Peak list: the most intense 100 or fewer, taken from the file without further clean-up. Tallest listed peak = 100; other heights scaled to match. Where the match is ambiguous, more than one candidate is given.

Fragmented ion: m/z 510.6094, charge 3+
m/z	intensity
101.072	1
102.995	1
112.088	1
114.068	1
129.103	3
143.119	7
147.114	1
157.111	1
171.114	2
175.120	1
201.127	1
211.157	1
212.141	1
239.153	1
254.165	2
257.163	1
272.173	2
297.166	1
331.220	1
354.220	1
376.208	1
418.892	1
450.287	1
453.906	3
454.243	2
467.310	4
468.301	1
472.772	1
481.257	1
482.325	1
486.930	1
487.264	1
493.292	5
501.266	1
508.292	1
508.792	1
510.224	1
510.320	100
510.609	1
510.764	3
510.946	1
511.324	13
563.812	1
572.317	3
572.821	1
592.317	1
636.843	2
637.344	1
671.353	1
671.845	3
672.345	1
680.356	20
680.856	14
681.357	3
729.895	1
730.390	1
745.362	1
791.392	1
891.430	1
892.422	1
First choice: AVSEQAKLENERR, 99%
Elemental formula: C62H108N22O23
Monoisotopic mass: 1528.7958 Da
Error: +6.9 ppm
Explained intensity: 33%
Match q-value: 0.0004
Source protein: Secretion protein HlyD (C3Y92_16380, A0A4V0YR65)
Residues: 151-163
Neutral mass: 1528.806 Da
Residues whose order the peaks leave open: K7-E11
Assignments: 680.356 is y(11)^2, 680.856 is y(11)^2 iso1, 143.119 is a(2), 453.906 is y(11)^3, 671.845 is y(11)-NH3^2, 681.357 is y(11)^2 iso2, 572.317 is y(9)^2, 636.843 is y(10)^2, 171.114 is b(2), 454.243 is y(11)^3 iso1, 508.292 is y(8)^2, 112.088 is R-NH3 immonium, 637.344 is y(10)^2 iso1, 671.353 is y(11)-H2O^2, 572.821 is y(9)^2 iso1, 486.930 is y(12)^3, 672.345 is y(11)-NH3^2 iso1, 101.072 is Q immonium, 175.120 is y(1), 729.895 is y(12)^2, 510.609 is p^3, 510.946 is p^3 iso1, 487.264 is y(12)^3 iso1, 508.792 is y(8)^2 iso1, 472.772 is y(7)^2, 563.812 is y(9)-NH3^2, 331.220 is y(2), 157.111 is y(1)-H2O

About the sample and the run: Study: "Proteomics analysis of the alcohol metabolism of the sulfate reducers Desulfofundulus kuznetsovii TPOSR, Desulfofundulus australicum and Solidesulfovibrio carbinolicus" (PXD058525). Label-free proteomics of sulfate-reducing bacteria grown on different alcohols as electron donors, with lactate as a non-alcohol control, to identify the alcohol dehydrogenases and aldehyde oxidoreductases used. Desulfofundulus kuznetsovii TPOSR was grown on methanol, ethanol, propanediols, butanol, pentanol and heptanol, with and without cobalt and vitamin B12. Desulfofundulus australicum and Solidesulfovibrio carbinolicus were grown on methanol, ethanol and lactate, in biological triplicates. Cleavage enzyme: trypsin. The instrument in this experiment was Orbitrap Exploris 480; ions were fragmented by HCD.